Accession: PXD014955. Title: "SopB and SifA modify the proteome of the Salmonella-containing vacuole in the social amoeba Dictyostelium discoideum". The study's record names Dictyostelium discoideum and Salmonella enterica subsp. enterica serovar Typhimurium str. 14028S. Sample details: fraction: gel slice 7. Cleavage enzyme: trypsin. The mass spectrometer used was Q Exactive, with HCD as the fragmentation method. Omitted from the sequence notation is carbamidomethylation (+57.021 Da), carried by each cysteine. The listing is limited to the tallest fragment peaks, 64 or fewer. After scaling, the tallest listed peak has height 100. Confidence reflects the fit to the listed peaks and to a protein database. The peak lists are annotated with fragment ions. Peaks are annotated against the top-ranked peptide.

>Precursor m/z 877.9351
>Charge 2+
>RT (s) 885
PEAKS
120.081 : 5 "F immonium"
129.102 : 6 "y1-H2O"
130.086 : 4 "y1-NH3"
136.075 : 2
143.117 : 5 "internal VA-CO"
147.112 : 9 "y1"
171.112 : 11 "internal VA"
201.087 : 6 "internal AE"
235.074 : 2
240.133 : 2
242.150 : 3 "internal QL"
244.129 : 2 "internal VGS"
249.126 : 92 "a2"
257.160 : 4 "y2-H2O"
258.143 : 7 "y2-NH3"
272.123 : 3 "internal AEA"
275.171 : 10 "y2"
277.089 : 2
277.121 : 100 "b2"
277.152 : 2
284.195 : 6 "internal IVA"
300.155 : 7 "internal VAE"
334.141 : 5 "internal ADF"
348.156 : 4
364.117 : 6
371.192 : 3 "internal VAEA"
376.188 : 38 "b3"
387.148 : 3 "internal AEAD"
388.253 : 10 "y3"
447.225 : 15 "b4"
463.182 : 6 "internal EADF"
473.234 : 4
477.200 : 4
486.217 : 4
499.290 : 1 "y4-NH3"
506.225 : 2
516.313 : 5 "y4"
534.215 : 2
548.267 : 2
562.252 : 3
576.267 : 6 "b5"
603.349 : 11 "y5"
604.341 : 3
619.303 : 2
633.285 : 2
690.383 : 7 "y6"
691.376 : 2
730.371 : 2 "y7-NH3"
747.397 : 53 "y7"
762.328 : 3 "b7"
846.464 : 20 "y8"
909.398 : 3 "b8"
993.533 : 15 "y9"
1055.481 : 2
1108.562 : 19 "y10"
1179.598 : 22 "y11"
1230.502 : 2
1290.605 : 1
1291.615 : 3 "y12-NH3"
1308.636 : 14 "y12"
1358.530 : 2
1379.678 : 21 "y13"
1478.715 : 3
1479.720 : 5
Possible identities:
* M[Dioxidation]IVAEADFVGSSQLQK - 0.85
* something else - 0.15
Modified residues: dioxidation on M1 | Error: -0.0 ppm | From protein: Large ribosomal subunit protein uL10 (rplp0, P22685) | Protein positions: 26-41 | Species: Dictyostelium discoideum | Observed mass: 1753.856 Da